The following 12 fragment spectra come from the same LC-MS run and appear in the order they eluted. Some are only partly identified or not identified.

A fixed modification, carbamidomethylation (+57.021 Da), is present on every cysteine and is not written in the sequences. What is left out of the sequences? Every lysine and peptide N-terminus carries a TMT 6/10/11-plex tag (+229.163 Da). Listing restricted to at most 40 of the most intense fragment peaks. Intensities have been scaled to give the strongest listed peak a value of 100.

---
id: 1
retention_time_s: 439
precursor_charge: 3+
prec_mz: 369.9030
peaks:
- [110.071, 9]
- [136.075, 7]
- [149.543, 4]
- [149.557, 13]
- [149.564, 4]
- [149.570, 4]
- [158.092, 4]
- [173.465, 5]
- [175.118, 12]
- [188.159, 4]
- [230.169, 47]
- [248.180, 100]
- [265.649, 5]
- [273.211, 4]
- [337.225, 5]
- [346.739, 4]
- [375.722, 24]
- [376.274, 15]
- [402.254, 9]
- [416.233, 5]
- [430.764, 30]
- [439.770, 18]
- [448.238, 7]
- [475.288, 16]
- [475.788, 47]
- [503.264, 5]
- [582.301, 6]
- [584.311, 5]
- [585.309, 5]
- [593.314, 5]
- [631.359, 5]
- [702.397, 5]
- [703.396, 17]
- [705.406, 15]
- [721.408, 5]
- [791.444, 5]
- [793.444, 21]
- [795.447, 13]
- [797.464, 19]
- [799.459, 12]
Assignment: no confident match
Neutral mass: 1106.687 Da

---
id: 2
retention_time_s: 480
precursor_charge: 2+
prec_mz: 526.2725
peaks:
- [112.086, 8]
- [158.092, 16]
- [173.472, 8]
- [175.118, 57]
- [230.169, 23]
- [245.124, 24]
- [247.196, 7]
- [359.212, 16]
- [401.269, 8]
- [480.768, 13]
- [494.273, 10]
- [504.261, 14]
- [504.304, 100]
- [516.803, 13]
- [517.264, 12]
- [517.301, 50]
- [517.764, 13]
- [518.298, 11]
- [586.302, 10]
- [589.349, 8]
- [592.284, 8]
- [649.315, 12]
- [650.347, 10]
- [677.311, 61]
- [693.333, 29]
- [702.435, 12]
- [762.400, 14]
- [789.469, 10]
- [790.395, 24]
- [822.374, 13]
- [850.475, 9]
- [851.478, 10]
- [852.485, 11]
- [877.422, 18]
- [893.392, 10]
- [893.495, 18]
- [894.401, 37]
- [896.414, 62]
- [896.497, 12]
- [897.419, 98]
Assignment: ETGCISR
Posterior probability: 80%
Runners-up: nothing close
Neutral mass: 1050.530 Da
Ion assignments: b4 677.31 | y1 175.12 | y6 693.33 | b5 790.40 | y2-17 245.12 | cleaved tag 230.17 | b6 877.42 | b1 359.21 | y1-17 158.09 | a5 762.40 | parent-17(2+) 517.76 | a4 649.32 | parent-18(2+) 517.26 | y5 592.28 | imm. R-17 112.09

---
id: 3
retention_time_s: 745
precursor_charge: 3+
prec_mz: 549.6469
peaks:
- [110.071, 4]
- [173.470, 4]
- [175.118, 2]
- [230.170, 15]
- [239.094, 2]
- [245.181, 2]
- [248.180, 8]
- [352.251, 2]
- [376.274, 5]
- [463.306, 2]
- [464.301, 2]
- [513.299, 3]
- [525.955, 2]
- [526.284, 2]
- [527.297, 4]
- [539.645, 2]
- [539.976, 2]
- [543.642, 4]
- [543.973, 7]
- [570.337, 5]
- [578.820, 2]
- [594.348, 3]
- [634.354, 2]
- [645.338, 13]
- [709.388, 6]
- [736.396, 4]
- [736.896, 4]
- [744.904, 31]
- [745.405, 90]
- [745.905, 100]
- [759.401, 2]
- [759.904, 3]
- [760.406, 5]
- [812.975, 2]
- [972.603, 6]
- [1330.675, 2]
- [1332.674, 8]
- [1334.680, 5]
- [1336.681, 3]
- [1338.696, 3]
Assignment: no confident match
Neutral mass: 1645.919 Da

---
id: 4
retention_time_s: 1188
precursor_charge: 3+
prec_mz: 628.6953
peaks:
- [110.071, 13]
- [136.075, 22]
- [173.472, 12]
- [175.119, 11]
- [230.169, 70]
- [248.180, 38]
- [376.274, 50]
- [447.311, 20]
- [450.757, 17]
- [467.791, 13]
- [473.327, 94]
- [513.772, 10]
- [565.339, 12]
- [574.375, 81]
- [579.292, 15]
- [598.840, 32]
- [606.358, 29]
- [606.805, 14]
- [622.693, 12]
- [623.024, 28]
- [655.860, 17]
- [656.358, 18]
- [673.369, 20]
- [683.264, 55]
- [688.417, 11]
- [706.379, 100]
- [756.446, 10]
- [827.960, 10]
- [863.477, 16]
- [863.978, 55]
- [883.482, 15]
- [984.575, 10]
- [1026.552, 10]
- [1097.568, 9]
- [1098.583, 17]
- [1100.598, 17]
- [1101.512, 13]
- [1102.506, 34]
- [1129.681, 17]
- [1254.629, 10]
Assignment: SGAVEARPWLDPK
Posterior probability: 65%
Runners-up: nothing close
Neutral mass: 1883.064 Da
Ion assignments: b11(2+) 706.38 | y2 473.33 | cleaved tag 230.17 | y1 376.27 | y8(2+) 606.36 | parent-17(3+) 623.02 | b5 673.37 | b7(2+) 450.76 | b7-17 883.48 | parent-18(3+) 622.69 | y6 984.58

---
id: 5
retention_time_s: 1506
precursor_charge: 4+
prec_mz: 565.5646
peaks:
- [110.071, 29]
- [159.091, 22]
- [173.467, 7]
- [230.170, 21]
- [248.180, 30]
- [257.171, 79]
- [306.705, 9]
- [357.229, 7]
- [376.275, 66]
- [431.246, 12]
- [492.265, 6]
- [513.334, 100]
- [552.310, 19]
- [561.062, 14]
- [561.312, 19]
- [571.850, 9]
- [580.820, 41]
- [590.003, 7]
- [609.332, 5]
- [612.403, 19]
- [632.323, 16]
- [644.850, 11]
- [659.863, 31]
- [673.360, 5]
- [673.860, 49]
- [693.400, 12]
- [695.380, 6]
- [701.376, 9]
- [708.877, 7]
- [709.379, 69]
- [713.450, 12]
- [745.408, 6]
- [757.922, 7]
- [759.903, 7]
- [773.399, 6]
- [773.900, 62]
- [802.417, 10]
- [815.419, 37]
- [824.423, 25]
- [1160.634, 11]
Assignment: unidentified
Neutral mass: 2258.229 Da

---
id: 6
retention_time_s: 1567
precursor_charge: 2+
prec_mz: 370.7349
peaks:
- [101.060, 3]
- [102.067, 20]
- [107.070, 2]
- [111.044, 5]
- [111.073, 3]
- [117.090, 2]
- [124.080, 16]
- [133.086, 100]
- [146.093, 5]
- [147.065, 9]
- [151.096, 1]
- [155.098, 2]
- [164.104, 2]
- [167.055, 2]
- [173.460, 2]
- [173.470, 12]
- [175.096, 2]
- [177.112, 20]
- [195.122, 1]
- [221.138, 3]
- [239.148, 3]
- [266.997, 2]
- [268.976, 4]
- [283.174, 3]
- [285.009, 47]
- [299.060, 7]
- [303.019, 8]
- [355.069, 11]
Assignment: no reliable match
Neutral mass: 739.455 Da

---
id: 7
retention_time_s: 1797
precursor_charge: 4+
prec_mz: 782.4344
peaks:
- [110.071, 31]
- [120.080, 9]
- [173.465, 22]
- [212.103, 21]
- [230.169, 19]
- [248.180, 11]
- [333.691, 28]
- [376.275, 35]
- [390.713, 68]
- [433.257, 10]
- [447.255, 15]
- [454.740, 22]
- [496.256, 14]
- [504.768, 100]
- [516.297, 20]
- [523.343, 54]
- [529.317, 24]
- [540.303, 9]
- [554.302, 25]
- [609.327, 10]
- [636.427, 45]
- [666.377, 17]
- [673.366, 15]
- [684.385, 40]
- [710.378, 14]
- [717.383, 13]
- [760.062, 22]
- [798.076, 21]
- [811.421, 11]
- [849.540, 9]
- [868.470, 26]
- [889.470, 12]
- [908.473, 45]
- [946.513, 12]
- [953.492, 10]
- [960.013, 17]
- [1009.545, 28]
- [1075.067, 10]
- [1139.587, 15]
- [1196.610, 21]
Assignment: no peptide assigned
Neutral mass: 3125.708 Da

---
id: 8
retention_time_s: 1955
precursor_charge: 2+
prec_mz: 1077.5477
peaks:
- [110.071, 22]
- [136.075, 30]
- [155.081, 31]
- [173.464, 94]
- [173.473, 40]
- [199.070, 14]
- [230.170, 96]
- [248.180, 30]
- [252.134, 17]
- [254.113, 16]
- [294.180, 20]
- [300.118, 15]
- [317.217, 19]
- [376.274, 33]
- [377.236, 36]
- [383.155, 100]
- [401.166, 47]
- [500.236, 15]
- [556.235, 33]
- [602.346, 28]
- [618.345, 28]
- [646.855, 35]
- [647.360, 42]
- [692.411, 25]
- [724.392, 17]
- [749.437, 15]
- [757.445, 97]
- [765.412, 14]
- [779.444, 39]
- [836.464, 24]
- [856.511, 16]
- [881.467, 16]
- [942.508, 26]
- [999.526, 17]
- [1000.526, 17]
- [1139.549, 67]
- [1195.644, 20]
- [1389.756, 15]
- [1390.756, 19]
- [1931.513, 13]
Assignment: unknown
Neutral mass: 2153.081 Da

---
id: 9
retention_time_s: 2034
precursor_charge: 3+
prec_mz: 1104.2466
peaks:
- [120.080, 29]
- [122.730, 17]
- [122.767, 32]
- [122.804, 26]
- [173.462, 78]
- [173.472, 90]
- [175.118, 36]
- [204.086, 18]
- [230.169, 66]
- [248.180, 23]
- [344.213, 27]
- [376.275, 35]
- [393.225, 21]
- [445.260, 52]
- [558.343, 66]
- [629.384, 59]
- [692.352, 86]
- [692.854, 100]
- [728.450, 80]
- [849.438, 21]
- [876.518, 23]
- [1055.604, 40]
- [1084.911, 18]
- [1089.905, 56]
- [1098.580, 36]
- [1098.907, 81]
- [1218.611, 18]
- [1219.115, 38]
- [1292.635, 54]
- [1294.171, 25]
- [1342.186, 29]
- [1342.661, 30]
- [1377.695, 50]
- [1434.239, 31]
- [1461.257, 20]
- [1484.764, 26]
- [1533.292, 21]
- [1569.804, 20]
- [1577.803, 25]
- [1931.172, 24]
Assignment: NTLAVFTQPNLGEVVDRETGLTFGEFAR
Posterior probability: 90%
Runners-up: nothing close
Modified residues: only the fixed ones | Chemical formula: C145[13C]4H233N38[15N]O46 | Calculated mass: 3309.7196 Da | Explained intensity: 50% | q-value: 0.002 | From protein: Clavaminate synthase-like protein (CTHT_0054980, G0SBW0) | Neutral mass: 3309.718 Da
Ion assignments: y12(2+) M+1 692.85 | y12(2+) 692.35 | parent-17(3+) M+1 1098.91 | b5 728.45 | b3 558.34 | cleaved tag 230.17 | b4 629.38 | b2 445.26 | y22(2+) M+1 1219.12 | y1 175.12 | parent-17(3+) 1098.58 | imm. F 120.08 | b1 344.21 | y3 393.23 | b26(2+) 1533.29 | y22(2+) 1218.61

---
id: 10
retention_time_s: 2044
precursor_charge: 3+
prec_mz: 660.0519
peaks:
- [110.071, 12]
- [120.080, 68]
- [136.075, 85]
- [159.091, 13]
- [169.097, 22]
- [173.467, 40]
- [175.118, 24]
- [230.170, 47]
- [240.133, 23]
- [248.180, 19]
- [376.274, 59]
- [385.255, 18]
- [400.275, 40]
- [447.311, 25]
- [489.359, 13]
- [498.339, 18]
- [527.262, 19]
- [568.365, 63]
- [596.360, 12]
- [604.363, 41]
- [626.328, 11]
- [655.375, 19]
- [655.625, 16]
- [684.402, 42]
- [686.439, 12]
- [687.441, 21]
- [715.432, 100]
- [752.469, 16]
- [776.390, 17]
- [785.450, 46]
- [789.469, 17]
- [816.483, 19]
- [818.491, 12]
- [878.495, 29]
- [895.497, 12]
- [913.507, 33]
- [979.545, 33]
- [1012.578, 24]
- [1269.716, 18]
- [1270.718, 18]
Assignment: unassigned
Neutral mass: 1977.134 Da

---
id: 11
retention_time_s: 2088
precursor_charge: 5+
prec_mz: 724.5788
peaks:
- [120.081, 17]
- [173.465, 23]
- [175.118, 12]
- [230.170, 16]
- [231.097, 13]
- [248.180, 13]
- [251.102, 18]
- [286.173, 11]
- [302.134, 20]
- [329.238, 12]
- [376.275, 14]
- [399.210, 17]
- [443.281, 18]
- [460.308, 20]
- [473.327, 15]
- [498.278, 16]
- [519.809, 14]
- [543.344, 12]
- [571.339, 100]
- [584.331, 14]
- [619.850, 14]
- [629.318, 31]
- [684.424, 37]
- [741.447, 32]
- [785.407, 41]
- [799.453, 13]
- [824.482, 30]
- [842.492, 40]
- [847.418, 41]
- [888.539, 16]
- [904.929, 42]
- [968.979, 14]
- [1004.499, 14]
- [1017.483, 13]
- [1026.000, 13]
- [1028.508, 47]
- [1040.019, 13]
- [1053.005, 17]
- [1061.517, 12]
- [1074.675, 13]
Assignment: no peptide assigned
Neutral mass: 3617.858 Da

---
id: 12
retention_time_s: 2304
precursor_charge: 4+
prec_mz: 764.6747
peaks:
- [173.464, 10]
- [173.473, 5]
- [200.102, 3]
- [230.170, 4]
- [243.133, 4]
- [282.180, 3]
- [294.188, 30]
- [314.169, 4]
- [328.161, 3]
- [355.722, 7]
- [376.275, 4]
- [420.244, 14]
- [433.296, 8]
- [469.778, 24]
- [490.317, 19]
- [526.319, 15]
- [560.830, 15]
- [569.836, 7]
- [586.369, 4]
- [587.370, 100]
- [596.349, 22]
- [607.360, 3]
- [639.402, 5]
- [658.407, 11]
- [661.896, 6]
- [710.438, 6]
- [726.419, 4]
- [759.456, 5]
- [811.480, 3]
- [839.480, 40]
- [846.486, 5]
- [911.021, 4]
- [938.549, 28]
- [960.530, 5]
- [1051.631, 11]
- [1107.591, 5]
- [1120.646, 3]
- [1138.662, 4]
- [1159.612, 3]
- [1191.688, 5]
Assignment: none found
Neutral mass: 3054.670 Da

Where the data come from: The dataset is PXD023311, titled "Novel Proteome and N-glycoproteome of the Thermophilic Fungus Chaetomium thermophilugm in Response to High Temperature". Biological source: Thermochaetoides thermophila. Recorded for this sample: strain: CGMCC 3.17990; material: mycelium; medium: CCM medium; time: 3 days growth; temperature: 30, 50 and 55 °C mixed in one TMT set; fraction: 9. enzyme=trypsin. Run on Q Exactive Plus, fragmented with HCD.